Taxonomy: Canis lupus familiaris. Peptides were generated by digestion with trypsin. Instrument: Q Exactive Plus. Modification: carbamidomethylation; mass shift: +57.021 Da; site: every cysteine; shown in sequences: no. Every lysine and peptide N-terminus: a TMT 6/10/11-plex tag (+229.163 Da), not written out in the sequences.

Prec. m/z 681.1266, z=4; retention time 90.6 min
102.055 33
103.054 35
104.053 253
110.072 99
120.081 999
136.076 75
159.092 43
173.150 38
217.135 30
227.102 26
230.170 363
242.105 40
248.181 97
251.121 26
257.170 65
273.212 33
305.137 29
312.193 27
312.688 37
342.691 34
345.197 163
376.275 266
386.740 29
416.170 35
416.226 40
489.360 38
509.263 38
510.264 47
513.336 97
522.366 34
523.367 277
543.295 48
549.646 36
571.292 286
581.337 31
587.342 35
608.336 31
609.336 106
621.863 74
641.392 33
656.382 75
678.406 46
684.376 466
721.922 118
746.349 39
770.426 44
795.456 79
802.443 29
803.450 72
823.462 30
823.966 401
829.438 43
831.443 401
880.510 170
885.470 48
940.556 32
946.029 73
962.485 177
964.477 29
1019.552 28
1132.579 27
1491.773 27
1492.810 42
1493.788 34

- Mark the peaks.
  376.275 y1 +K | 513.336 y2 +H | 257.170 y2++ | 641.392 y3 +Q | 885.470 y5 +DE | 621.863 y6++ +K | 678.406 y7++ +L | 721.922 y8++ +S | 795.456 y9++ +F | 823.966 y10++ +G | 549.646 y10+++ | 880.510 y11++ +L | 587.342 y11+++ | 946.029 y12++ +M | 345.197 b1 +D | 571.292 b3 +PE | 684.376 b4 +L | 831.443 b5 +F | 962.485 b6 +M | 312.688 y3-NH3++ | 543.295 a3 | 656.382 a4 | 803.450 a5 | 227.102 PE internal | 102.055 immonium E | 104.053 immonium M | 110.072 immonium H | 120.081 immonium F | 230.170 intact tag

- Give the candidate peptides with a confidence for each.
  * DPELFMLGFSLKDEQHK (prob. 0.99)

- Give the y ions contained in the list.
  y1, y2, y3, y5, y6, y7, y8, y9, y10, y11 and y12.